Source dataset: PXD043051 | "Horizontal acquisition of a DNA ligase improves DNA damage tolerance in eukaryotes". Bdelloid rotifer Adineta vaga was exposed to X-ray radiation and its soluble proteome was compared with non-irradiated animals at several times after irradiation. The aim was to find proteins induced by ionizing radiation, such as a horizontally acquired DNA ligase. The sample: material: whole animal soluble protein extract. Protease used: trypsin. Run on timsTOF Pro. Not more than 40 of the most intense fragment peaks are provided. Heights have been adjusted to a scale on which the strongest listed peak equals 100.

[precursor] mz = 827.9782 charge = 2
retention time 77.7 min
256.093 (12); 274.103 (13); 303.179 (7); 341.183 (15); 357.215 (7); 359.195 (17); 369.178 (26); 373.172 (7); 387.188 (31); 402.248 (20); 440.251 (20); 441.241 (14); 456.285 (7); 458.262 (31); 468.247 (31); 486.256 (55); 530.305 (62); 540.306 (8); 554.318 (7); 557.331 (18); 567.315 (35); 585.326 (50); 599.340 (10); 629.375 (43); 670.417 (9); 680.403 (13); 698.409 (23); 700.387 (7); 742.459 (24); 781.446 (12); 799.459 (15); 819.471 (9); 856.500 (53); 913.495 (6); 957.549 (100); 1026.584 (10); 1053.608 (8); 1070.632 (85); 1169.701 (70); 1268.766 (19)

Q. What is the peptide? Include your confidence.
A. EGSLVVLTNLVQVQR 0.99

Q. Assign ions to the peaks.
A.
  303.18 y(2)
  402.25 y(3)
  530.31 y(4)
  629.38 y(5)
  742.46 y(6)
  856.50 y(7)
  957.55 y(8)
  1070.63 y(9)
  1169.70 y(10)
  1268.77 y(11)
  274.10 b(3)
  387.19 b(4)
  486.26 b(5)
  585.33 b(6)
  698.41 b(7)
  799.46 b(8)
  913.50 b(9)
  1026.58 b(10)
  1053.61 y(9)-NH3
  256.09 b(3)-H2O
  369.18 b(4)-H2O
  468.25 b(5)-H2O
  567.32 b(6)-H2O
  680.40 b(7)-H2O
  781.45 b(8)-H2O
  359.20 a(4)
  458.26 a(5)
  557.33 a(6)
  670.42 a(7)
  819.47 precursor-NH3++
  357.22 GSLV internal

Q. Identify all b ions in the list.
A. b3, b4, b5, b6, b7, b8, b9 and b10.

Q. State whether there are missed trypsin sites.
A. No missed sites.